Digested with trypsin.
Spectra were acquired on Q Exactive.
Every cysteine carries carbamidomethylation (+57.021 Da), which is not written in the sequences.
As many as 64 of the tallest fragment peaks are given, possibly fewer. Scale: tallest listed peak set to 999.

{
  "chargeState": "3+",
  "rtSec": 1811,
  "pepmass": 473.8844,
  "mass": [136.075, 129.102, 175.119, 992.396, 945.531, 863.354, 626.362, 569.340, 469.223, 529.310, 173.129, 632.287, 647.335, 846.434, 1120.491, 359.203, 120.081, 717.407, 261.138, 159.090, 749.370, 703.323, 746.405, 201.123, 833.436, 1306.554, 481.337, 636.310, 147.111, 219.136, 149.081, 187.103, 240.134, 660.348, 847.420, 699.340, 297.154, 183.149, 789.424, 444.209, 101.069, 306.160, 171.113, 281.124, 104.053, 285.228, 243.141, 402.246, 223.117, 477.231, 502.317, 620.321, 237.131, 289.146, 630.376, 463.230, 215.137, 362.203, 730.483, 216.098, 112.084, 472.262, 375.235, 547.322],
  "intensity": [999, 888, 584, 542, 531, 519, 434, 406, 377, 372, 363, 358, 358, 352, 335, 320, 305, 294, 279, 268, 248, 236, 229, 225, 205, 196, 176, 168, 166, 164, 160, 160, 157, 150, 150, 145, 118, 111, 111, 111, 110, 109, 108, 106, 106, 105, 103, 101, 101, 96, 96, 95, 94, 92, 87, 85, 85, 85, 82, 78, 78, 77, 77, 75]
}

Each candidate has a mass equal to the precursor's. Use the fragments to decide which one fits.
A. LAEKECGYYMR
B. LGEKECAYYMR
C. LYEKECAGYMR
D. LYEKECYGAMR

B. How many b and y ions does each candidate match? 5 for A, 10 for B, 4 for C and 3 for D.

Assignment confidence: 99%
What each peak is:
- 175.119: y1
- 306.160: y2
- 469.223: y3
- 632.287: y4
- 703.323: y5
- 863.354: y6
- 992.396: y7
- 1120.491: y8
- 1306.554: y10
- 171.113: b2
- 444.209: internal GEKE
- 104.053: imm(M)
- 136.075: imm(Y)
Further peaks fit a co-eluting peptide: LSVGIDSQK (2+), giving y1 147.111, b2 201.123, y3 362.203, y4 477.231, y6 647.335, y7 746.405, y8 833.436